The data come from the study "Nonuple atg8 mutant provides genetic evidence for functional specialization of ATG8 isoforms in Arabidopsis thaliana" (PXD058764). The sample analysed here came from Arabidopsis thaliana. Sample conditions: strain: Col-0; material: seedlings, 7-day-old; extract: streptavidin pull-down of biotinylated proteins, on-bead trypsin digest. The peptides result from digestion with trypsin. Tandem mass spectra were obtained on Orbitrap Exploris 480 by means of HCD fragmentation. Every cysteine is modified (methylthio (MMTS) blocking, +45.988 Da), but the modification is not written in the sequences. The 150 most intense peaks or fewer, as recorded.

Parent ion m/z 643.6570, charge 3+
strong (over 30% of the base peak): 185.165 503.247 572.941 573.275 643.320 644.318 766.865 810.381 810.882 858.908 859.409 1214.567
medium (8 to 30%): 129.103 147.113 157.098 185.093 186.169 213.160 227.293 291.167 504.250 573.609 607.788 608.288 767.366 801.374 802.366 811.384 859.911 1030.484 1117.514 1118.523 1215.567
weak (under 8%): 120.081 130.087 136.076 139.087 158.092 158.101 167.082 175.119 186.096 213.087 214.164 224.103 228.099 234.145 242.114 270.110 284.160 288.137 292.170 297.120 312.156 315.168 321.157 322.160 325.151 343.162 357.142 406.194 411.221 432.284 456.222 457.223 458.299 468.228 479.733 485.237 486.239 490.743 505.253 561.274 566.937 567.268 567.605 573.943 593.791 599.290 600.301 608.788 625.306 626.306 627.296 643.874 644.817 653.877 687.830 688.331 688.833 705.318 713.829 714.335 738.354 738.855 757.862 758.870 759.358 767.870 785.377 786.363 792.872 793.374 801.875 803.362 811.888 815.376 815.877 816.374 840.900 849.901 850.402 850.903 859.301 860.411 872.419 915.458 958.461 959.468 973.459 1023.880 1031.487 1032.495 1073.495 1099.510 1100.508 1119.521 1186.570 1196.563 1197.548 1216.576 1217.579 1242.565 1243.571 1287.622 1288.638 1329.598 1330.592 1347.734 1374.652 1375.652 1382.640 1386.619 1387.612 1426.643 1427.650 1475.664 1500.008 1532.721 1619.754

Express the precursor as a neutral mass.
Neutral mass = 3 × (m/z − 1.00728) = 1927.949 Da.

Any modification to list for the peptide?
Negative.

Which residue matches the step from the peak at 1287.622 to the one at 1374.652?
Spacing 87.030 -> serine (S), residue mass 87.032.

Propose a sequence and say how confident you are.
VIPSGTSTLDRPSDPDGSK (near certain)

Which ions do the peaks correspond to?
129.10 [y1-H2O]; 130.09 [y1-NH3]; 147.11 [y1]; 157.10 [internal PS-CO]; 158.10 [internal PS-CO iso1]; 167.08 [internal PS-H2O]; 185.09 [internal PS]; 185.17 [a2]; 186.10 [internal PS iso1]; 186.17 [a2 iso1]; 213.09 [internal DP]; 213.16 [b2]; 214.16 [b2 iso1]; 224.10 [internal PSG-H2O]; 234.15 [y2]; 242.11 [internal PSG]; 270.11 [internal PDG]; 291.17 [y3]; 292.17 [y3 iso1]; 343.16 [internal PSGT]; 357.14 [internal PDGS]; 406.19 [y4]; 456.22 [internal DRPS]; 457.22 [internal DRPS iso1]; 479.73 [y9++]; 485.24 [y5-H2O]; 486.24 [y5-H2O iso1]; 503.25 [y5]; 504.25 [y5 iso1]; 505.25 [y5 iso2]; 572.94 [y17+++]; 573.28 [y17+++ iso1]; 573.61 [y17+++ iso2]; 573.94 [y17+++ iso3]; 593.79 [y11++]; 687.83 [y13++]; 688.33 [y13++ iso1]; 688.83 [y13++ iso2]; 738.35 [y14++]; 757.86 [y15-H2O++]; 766.87 [y15++]; 767.37 [y15++ iso1]; 767.87 [y15++ iso2]; 801.37 [y16-H2O++]; 801.88 [y16-H2O++ iso1]; 802.37 [y8]; 810.38 [y16++]; 810.88 [y16++ iso1]; 811.38 [y16++ iso2]; 811.89 [y16++ iso3]; 849.90 [y17-H2O++]; 850.40 [y17-H2O++ iso1]; 850.90 [y17-H2O++ iso2]; 858.91 [y17++]; 859.41 [y17++ iso1]; 859.91 [y17++ iso2]; 860.41 [y17++ iso3]; 915.46 [y18++]; 958.46 [y9]; 959.47 [y9 iso1]; 1073.50 [y10]; 1186.57 [y11]; 1287.62 [y12]; 1374.65 [y13]; 1375.65 [y13 iso1]; 1532.72 [y15]; 1619.75 [y16]